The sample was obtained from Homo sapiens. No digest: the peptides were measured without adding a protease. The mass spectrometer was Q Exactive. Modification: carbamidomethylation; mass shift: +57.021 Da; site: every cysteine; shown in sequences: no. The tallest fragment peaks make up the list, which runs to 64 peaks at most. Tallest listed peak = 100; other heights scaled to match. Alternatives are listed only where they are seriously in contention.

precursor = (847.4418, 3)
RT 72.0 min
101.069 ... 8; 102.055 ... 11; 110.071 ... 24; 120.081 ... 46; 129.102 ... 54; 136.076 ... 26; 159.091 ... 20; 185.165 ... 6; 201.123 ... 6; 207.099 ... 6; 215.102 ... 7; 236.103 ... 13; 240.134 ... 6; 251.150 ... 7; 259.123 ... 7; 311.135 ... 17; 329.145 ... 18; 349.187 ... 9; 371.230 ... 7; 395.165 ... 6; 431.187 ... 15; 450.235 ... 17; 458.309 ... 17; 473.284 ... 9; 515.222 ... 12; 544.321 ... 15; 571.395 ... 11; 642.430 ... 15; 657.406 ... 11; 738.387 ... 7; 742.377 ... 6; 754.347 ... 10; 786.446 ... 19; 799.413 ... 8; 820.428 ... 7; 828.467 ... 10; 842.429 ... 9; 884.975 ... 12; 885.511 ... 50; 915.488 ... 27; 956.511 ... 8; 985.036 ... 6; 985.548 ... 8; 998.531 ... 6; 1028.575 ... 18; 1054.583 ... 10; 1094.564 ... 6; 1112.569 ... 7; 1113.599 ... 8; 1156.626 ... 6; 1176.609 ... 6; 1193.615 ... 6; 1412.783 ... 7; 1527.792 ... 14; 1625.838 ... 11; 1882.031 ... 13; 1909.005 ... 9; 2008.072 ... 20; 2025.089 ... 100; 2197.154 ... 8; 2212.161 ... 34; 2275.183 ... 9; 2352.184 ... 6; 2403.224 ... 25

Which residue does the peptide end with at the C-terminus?
Valine [V].

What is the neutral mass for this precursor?
Evaluating 3 × (m/z − 1.00728) gives 2539.304 Da.

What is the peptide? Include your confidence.
[Acetyl]-ATNWGSLLQDKQQLEELARQAV
Est. probability: 99%

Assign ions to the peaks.
y4 = 473.284, y5 +A = 544.321, y6 +L = 657.406, y7 +E = 786.446, y8 +E = 915.488, y9 +L = 1028.575, y10 +Q = 1156.626, y12 +KQ = 1412.783, y13 +D = 1527.792, y15^2+ +LQ = 884.975, y16 +L = 1882.031, y17^2+ +S = 985.036, y19 +WG = 2212.161, b2 +[Acetyl]-AT = 215.102, b3 +N = 329.145, b4 +W = 515.222, b14 = 1625.838, b19^2+ = 1112.569, b20 +Q = 2352.184, b20^2+ = 1176.609, y18-18 = 2008.072, b3-18 = 311.135, b7-18 = 754.347, internal GSLL = 371.230, imm(E) = 102.055, imm(W) = 159.091

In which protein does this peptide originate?
Glutathione synthetase (GSS, P48637), residues 2 to 23.

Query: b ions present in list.
b2, b3, b4, b14, b19 and b20.